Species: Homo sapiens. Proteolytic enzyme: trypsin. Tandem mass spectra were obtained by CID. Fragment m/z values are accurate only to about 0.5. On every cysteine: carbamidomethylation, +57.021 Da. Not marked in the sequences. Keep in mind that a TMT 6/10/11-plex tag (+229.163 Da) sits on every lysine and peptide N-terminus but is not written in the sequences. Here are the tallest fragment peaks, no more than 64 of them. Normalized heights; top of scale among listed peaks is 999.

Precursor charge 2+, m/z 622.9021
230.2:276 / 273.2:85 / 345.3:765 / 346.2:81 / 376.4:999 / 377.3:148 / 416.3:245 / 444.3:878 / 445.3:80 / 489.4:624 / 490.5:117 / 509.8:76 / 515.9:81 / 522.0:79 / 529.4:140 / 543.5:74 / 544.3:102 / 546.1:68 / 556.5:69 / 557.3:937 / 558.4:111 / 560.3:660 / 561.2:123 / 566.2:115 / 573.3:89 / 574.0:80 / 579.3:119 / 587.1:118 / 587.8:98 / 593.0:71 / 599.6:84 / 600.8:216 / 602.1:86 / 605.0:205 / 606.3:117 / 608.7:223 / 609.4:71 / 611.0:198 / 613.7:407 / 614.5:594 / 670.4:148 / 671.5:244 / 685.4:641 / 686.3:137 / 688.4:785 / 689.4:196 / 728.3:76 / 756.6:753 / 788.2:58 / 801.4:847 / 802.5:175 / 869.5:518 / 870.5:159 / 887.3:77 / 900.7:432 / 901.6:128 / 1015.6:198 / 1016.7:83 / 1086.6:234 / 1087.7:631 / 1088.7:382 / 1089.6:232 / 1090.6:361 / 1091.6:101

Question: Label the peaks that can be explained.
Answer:
- 345.3: b1
- 376.4: y1
- 377.3: y1 isotope
- 416.3: a2
- 444.3: b2
- 445.3: b2 isotope
- 489.4: y2
- 490.5: y2 isotope
- 529.4: a3
- 543.5: y3-NH3
- 557.3: b3
- 558.4: b3 isotope
- 560.3: y3
- 561.2: y3 isotope
- 613.7: p-H2O²⁺
- 671.5: y4-NH3
- 685.4: b4
- 686.3: b4 isotope
- 688.4: y4
- 689.4: y4 isotope
- 728.3: a5
- 756.6: b5
- 801.4: y5
- 802.5: y5 isotope
- 869.5: b6
- 870.5: b6 isotope
- 900.7: y6
- 901.6: y6 isotope

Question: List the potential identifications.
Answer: DVIQAIK
Confidence in the match: 0.99
Next best: none

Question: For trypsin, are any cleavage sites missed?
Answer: Zero.

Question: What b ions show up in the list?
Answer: b1, b2, b3, b4, b5 and b6.

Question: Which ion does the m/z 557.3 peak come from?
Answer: m/z 557.3, ion b3, the first 3 residues (DVI), charge 1+.

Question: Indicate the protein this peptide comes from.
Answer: 1-phosphatidylinositol 4,5-bisphosphate phosphodiesterase beta-4 (PLCB4, Q15147), residues 387 to 393.